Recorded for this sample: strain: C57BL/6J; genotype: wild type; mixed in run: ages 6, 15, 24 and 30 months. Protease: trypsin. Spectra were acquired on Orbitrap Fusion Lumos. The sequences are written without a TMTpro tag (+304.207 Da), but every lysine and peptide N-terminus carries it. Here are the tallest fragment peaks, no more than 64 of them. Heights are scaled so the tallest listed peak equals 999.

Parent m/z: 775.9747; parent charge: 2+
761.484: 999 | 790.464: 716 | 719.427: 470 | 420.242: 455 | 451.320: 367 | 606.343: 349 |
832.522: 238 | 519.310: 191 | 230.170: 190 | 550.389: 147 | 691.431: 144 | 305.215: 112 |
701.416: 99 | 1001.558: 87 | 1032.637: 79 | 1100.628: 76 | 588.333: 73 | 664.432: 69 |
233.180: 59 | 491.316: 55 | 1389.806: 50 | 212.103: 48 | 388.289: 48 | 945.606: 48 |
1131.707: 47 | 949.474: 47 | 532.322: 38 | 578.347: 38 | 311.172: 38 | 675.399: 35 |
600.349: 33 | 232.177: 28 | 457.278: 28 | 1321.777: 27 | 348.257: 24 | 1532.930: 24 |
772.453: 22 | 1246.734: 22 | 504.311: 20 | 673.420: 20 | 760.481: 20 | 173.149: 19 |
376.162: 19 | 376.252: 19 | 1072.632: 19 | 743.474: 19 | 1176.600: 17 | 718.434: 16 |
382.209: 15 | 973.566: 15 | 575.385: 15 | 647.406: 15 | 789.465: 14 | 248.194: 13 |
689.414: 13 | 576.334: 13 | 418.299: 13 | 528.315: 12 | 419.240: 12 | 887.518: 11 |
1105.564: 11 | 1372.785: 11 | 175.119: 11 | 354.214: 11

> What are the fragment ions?
* 451.32 = y1
* 550.39 = y2
* 664.43 = y3
* 761.48 = y4
* 832.52 = y5
* 945.61 = y6
* 1032.64 = y7
* 1131.71 = y8
* 420.24 = b1
* 519.31 = b2
* 606.34 = b3
* 719.43 = b4
* 790.46 = b5
* 887.52 = b6
* 1001.56 = b7
* 1100.63 = b8
* 647.41 = y3-NH3
* 743.47 = y4-H2O
* 588.33 = b3-H2O
* 701.42 = b4-H2O
* 772.45 = b5-H2O
* 491.32 = a2
* 578.35 = a3
* 691.43 = a4
* 973.57 = a7
* 1072.63 = a8
* 212.10 = int(PN)
* 311.17 = int(PNV)
* 382.21 = int(APNV)
* 305.22 = whole tag

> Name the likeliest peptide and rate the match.
DVSLAPNVK (near certain)